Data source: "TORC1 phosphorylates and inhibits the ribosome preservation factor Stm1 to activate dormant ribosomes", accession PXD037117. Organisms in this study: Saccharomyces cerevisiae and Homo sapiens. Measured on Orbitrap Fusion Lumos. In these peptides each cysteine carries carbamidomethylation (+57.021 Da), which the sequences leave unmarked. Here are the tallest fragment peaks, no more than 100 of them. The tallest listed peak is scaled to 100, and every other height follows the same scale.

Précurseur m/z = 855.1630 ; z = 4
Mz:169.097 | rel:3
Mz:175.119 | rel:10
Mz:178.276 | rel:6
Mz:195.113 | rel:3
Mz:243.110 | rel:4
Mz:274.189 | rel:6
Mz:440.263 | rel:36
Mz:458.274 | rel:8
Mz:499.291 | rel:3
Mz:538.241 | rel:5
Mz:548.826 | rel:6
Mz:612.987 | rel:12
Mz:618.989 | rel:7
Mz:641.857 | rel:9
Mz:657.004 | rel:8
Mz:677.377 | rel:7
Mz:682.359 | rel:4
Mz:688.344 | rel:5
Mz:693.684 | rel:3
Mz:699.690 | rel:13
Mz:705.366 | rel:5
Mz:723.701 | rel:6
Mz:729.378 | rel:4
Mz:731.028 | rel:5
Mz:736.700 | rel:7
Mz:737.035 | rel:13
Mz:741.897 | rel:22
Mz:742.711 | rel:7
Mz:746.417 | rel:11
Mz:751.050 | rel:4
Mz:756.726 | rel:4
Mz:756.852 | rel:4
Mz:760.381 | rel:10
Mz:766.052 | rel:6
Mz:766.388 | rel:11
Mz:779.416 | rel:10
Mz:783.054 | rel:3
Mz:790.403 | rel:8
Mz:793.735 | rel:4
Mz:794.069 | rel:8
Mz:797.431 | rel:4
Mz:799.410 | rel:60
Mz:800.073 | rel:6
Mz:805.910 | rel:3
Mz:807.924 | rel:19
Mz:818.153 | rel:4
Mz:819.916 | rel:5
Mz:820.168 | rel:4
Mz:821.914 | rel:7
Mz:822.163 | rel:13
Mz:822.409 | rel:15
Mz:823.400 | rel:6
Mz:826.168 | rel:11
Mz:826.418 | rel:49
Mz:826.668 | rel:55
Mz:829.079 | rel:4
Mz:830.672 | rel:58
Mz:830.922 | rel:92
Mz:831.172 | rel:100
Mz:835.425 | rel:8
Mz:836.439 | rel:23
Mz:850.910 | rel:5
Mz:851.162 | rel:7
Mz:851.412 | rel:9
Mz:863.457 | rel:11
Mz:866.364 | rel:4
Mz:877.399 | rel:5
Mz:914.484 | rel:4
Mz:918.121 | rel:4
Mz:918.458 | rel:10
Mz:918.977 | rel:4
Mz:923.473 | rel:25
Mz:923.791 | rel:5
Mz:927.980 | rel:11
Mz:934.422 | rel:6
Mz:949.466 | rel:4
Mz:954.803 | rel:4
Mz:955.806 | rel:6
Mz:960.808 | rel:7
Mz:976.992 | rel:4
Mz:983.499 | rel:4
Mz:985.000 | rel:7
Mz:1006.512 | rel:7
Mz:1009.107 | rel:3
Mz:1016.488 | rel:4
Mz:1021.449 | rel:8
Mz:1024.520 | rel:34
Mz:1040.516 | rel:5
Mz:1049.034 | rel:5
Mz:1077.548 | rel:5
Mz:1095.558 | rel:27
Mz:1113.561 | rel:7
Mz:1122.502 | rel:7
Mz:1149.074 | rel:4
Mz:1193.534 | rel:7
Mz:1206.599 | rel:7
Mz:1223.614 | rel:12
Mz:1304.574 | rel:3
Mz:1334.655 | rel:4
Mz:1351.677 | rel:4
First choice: GPPRPRPAPAVGEAEDKENQQATSGPNQPS[+79.9663]VR - 0.98
Modified residues: phosphorylation on S30 | Calculated monoisotopic mass: 3416.6223 Da | Error: +0.2 ppm | Intensity explained: 64% | Precursor neutral mass: 3416.623 Da | Order not shown by the fragments: G1-A10, G12-E13, P26-N27, P29-S30
Explained peaks: int PA (169.10) | y1 (175.12) | int PP (195.11) | int NQ (243.11) | y2 (274.19) | y4-H3PO4 (440.26) | b10^2 (499.29) | y4 (538.24) | b11^2 (548.83) | b18^3 (618.99) | b13^2 (641.86) | b19^3 (657.00) | b14^2 (677.38) | y6-H3PO4 (682.36) | b20^3 (699.69) | b15^2 (741.90) | b22^3 (766.05) | b22^3 M+1 (766.39) | y7-H3PO4 (779.42) | b16-H2O^2 (790.40) | b16^2 (799.41) | prec-H3PO4^4 (830.67) | prec-H3PO4^4 M+1 (830.92) | prec-H3PO4^4 M+2 (831.17) | y8-H3PO4 (836.44) | prec-NH3^4 (850.91) | prec-NH3^4 M+1 (851.16) | prec-NH3^4 M+2 (851.41) | b17^2 (863.46) | y7 (877.40) | b27^3 (918.12) | b27^3 M+1 (918.46) | b18-H2O^2 (918.98) | y9-H3PO4 (923.47) | b18^2 (927.98) | y8 (934.42) | b28^3 (960.81) | b19^2 (985.00) | y9 (1021.45) | y10-H3PO4 (1024.52) | b20-NH3^2 (1040.52) | b20^2 (1049.03) | y11-H3PO4 (1095.56) | y10 (1122.50) | y11 (1193.53) | y12-H3PO4 (1223.61) | y12-NH3 (1304.57) | y13-H3PO4 (1351.68)